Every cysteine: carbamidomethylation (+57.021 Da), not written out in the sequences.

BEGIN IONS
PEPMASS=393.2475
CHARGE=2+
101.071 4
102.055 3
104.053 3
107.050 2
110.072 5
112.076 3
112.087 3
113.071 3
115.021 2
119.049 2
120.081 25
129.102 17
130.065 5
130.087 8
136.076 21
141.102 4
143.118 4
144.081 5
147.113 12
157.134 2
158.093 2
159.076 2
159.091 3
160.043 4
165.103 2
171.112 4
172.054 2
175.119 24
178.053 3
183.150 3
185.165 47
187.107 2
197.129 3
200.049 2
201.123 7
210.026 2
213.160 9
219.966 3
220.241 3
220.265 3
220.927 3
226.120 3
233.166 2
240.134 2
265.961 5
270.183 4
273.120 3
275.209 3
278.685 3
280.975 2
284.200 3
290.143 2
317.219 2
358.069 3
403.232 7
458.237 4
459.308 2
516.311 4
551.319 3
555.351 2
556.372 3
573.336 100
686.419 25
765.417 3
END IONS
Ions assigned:
- y1, 175.119
- y2, 290.143
- y3, 403.232
- y4, 516.311
- y5, 573.336
- y6, 686.419
- b2, 213.160
- b3, 270.183
- y1-NH3, 158.093
- y2-NH3, 273.120
- a2, 185.165
- int LG-CO, 143.118
- int LG, 171.112
- imm(R-NH3), 112.087
Likeliest peptide: VLGLLDR
Chance of being right: 0.95
Mods: none; Calculated mass: 784.4807 Da; Precursor error: -0.3 ppm; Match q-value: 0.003; Residues the ladder does not order: none

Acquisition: Enzyme used for proteolysis: trypsin. Fragment peaks have been charge-reduced to 1+ wherever their charge could be determined.